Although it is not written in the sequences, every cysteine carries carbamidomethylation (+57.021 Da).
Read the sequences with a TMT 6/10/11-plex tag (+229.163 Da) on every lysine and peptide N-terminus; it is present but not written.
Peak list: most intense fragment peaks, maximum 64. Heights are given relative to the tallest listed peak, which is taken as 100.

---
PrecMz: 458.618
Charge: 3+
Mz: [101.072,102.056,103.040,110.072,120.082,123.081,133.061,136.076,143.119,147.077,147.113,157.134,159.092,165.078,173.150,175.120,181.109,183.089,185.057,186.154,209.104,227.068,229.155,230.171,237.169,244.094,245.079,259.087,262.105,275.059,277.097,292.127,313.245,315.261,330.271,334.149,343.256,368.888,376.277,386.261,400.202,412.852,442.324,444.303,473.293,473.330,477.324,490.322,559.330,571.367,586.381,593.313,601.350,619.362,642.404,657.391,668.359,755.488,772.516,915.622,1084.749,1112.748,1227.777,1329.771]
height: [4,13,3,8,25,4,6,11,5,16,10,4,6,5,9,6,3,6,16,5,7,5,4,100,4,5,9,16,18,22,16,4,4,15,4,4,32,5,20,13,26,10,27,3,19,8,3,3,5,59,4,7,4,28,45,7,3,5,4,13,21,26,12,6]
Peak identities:
mz,ion
147.077,y1+ +Q
262.105,y2+ +D
619.362,y3+ +K
343.256,b1+ +I
442.324,b2+ +V
571.367,b3+ +E
642.404,b4+ +A
755.488,b5+ +I
1112.748,b6+ +K
1227.777,b7+ +D
244.094,y2-H2O+
245.079,y2-NH3+
601.350,y3-H2O+
315.261,a1+
1084.749,a6+
586.381,internal IKD
101.072,immonium Q
102.056,immonium E
230.171,cleaved tag
Rank 1: IVEAIKDQ - 99%
Molecular formula: C56[13C]8H110N12[15N]2O18
Protein: ABC-type transporter, periplasmic component: PAAT family (H16_A0472, Q0KEE9)
Protein positions: 70-77
Species: Cupriavidus necator
Neutral mass: 1372.832 Da
Specificity: one end was not made by the enzyme
Order not shown by the fragments: none

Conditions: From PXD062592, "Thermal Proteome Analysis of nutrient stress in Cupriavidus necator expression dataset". The sample was taken from Cupriavidus necator H16. The sample: strain: H16; material: cells. Peptides were produced with trypsin as the protease. Spectra from Q Exactive. Charge deconvolution was applied to those fragments whose charge was readable.